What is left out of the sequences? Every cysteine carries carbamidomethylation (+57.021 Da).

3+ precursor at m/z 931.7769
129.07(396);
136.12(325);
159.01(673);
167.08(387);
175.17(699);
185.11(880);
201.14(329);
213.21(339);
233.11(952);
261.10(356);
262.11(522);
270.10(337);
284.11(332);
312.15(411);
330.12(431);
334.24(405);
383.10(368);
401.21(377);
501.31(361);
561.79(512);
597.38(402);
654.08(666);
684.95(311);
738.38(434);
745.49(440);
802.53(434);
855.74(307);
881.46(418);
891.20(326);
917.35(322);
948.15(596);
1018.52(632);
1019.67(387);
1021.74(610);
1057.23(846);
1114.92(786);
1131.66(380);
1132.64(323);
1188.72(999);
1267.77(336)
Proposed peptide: EMSAFDAFNAVQDHVLHAAQAHIDR (0.90)
Monoisotopic mass: 2792.3089 Da
Error: -0.0 ppm
Bond coverage: 11 of 24
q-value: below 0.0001
Measured neutral mass: 2792.309 Da
Annotation: a2 at 233.11 | y19++ at 1057.23 | y20++ at 1114.92 | y1 at 175.17 | y9 at 1018.52 | y18++ at 1021.74 | y17++ at 948.15 | y8 at 881.46 | y9 isotope at 1019.67 | y10 at 1131.66 | b2 at 261.10 | y16++ at 891.20 | y10 isotope at 1132.64 | y15++ at 855.74

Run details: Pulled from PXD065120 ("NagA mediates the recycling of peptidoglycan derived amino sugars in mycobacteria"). Sample from Mycolicibacterium smegmatis. The sample was digested using trypsin. Spectra were acquired on Orbitrap Fusion. MS2 resolution: low (0.5 m/z tolerance).